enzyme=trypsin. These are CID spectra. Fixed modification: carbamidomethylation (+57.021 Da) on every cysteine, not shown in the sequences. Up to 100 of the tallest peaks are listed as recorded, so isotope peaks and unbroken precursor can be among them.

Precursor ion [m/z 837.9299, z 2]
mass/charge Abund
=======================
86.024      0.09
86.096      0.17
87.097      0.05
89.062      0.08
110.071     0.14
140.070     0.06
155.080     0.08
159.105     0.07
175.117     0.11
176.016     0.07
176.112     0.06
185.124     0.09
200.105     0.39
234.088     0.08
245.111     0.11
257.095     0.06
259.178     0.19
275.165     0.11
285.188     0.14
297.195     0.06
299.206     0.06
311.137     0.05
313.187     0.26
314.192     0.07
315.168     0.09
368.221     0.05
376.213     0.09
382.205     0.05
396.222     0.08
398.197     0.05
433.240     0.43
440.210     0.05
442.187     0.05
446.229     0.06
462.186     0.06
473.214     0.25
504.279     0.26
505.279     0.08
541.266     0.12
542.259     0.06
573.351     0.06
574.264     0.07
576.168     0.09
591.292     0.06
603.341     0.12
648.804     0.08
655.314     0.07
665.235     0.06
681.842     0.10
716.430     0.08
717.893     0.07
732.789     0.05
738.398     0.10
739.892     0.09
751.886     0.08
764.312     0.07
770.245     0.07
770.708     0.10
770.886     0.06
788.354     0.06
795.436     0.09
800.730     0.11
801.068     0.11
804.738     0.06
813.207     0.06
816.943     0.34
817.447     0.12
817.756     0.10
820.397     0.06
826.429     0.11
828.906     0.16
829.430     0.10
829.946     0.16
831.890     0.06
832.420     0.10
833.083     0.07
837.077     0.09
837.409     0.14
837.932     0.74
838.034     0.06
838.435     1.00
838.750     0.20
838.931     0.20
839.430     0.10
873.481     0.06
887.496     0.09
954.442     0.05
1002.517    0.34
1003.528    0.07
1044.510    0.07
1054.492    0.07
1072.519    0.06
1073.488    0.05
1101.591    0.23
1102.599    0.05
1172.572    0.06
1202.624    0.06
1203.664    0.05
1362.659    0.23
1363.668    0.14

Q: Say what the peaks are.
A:
mz,ion
838.435,prec++ isotope
837.932,prec++
433.240,y4
200.105,b3
1002.517,y10
504.279,y5
313.187,b4
473.214,b5
1362.659,y13
1101.591,y11
838.931,prec++ 2nd isotope
86.096,imm. L/I
828.906,prec-H2O++
1363.668,y13 isotope
603.341,y6
681.842,y13++
829.430,prec-NH3++
839.430,prec++ 3rd isotope
887.496,y9
376.213,y3
505.279,y5 isotope
716.430,y7
574.264,b6
1054.492,b11-H2O
655.314,b7-H2O
1003.528,y10 isotope
1044.510,a11
314.192,b4 isotope
1202.624,y12
788.354,b8
1072.519,b11
1102.599,y11 isotope

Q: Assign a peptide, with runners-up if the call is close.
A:
- AGAICTVDGNLVAGTQK (confidence 99%)

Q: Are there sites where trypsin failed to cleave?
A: No site was missed.

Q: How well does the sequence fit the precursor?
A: The calculated value is m/z 837.9276, and the resulting error is +2.7 ppm.

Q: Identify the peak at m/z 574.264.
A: For m/z 574.264, the assignment is b6: the first 6 residues (AGAICT), charge 1+.

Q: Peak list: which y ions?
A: y3, y4, y5, y6, y7, y9, y10, y11, y12 and y13.